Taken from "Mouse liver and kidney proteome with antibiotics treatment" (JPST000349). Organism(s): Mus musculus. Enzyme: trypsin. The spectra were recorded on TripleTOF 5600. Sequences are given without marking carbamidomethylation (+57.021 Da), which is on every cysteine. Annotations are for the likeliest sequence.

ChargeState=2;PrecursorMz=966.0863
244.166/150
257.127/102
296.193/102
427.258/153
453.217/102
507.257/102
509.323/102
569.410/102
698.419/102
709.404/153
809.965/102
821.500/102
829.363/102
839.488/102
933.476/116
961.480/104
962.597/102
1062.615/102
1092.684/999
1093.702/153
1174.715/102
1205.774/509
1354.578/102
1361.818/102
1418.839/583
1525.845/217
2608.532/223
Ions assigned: 244.166 [y2+] | 257.127 [AQG internal] | 296.193 [b3-H2O+] | 569.410 [y5+] | 709.404 [b8-NH3+] | 821.500 [b9-H2O+] | 839.488 [b9+] | 1092.684 [y10+] | 1205.774 [y11+]
Suggested sequence: VTIAQGGVLPNIQAVLLPK
Match confidence: weak
Precursor neutral mass: 1930.158 Da